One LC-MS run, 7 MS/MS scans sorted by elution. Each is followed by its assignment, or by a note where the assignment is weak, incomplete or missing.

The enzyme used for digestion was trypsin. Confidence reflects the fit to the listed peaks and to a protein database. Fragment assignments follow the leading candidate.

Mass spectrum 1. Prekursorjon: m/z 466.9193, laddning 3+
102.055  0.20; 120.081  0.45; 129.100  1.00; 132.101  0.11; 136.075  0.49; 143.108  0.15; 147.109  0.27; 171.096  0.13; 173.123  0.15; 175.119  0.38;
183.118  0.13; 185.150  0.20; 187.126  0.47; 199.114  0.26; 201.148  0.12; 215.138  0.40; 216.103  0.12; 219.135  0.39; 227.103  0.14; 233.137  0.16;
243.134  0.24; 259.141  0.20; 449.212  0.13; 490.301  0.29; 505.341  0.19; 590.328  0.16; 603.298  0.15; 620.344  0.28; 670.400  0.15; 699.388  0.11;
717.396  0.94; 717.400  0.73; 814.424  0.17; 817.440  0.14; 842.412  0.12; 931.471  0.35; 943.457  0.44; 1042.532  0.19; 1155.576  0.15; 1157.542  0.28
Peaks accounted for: y1 +R 175.119 | y7 842.412 | y8 +T 943.457 | y9 +V 1042.532 | b2 +LE 243.134 | a2 215.138 | E immonium 102.055
Potential peptides:
- LEIVTSNHESIR via the M+1 peak [strong, 85%]

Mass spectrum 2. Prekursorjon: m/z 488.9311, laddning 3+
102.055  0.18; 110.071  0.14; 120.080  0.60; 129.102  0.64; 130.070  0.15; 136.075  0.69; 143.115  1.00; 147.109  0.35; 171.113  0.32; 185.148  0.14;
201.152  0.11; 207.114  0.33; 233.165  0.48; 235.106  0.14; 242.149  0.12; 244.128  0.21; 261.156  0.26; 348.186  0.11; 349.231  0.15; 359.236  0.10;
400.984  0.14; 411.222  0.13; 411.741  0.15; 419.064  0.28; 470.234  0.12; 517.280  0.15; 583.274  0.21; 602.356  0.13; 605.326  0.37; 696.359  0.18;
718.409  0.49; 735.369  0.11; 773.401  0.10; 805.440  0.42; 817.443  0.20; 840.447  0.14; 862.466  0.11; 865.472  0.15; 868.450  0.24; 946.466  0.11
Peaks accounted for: y5 602.356 | y7 +SQ 817.443 | y8 +E 946.466 | b2 +AV 171.113 | y1-18 129.102 | a2 143.115 | E immonium 102.055 | F immonium 120.080
Potential peptides:
- AVSFIESQQDVLK via the M+1 peak [moderate, 75%]

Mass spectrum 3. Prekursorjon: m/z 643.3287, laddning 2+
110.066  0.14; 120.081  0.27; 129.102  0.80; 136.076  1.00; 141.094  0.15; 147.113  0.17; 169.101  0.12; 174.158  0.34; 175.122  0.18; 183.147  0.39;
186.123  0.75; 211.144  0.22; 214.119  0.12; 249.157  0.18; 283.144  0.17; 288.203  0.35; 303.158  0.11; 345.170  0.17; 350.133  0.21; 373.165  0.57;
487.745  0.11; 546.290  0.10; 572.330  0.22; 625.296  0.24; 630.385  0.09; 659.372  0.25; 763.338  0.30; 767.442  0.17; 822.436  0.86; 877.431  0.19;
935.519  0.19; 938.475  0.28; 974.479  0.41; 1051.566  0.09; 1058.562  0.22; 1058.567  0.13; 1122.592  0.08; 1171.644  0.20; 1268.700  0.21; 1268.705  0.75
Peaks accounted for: y2 +IR 288.203 | y4 +EE 546.290 | y5 +I 659.372 | y6 +Y 822.436 | y7 +I 935.519 | b3 +ADY 350.133 | Y immonium 136.076
Potential peptides:
- ADYIYIEEIR via the M+1 peak [very strong, 99%]

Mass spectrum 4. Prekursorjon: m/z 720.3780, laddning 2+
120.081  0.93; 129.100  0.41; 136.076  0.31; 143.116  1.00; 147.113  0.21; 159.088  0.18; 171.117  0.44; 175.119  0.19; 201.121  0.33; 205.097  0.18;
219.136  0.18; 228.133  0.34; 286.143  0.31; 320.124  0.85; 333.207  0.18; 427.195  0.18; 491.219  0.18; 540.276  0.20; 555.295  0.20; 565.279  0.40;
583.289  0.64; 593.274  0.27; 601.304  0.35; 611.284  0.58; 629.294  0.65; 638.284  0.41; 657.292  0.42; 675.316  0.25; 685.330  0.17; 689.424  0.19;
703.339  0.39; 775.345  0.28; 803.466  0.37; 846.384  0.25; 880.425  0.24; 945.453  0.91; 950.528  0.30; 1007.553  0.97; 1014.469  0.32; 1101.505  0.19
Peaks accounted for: y1 +K 147.113 | y6 689.424 | y7 +N 803.466 | y8 +F 950.528 | y9 +G 1007.553 | b2 +FG 205.097 | b3 +D 320.124 | F immonium 120.081
Potential peptides:
- FGDLGFNSLK[Formyl]SVK [strong, 85%]

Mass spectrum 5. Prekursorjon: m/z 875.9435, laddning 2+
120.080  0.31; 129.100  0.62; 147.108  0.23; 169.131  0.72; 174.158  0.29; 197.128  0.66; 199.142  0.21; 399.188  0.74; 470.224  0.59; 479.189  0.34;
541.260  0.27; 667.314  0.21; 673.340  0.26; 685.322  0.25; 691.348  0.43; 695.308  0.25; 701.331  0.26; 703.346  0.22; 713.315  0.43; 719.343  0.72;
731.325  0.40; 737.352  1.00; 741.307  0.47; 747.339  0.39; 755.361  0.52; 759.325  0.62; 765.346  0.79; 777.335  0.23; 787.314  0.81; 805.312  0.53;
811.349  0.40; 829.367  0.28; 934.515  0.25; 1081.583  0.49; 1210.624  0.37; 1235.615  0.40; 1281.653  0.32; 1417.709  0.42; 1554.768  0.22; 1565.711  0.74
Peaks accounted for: y8 934.515 | y9 +F 1081.583 | y10 +E 1210.624 | y11 +A 1281.653 | y14 +SDA 1554.768 | b2 +[Delta:H(2)C(2)]-VA 197.128 | b4 +SD 399.188 | b5 +A 470.224 | b6 +A 541.260 | a2 169.131 | F immonium 120.080
Potential peptides:
- [Delta:H(2)C(2)]-VASDAAEFTETELITK [weak, 40%]

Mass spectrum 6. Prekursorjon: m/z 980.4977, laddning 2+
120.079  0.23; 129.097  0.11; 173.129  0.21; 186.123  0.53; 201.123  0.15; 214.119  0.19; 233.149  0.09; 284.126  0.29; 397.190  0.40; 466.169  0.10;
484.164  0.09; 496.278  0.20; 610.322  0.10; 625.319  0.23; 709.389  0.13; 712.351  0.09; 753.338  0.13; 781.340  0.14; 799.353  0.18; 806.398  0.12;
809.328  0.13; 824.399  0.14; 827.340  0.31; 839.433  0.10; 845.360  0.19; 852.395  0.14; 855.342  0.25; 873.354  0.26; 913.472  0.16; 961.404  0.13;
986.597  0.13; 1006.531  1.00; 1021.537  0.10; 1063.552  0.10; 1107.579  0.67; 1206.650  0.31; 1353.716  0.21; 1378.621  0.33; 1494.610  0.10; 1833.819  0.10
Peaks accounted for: y9 1006.531 | y10 +T 1107.579 | y11 +V 1206.650 | y12 +F 1353.716 | y14^2 +EE 806.398 | b2 +LS 201.123 | b6 753.338 | a2 173.129 | F immonium 120.079
Potential peptides:
- LSFEEFVTPGTNSVLYR via the M+1 peak [strong, 90%]

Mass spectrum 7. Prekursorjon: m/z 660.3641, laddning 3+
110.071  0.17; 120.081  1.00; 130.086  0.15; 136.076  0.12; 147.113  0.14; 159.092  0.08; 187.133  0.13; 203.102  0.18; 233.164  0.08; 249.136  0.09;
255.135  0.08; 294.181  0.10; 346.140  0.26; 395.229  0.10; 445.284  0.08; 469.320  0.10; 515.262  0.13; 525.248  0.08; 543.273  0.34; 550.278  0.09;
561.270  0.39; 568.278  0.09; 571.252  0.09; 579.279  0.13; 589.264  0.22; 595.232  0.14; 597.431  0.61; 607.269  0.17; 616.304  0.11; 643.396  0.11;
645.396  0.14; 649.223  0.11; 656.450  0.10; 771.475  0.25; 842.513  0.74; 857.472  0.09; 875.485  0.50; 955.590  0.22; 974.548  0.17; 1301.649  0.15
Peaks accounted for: y1 +K 147.113 | y4 +NAI 445.284 | y6 +SL 645.396 | y8 +TE 875.485 | y9 +V 974.548 | b2 +TT 203.102 | b8 857.472 | y1-17 130.086 | F immonium 120.081
Potential peptides:
- TTLEPTLTFVTESLNAIK via the M+1 peak [strong, 90%]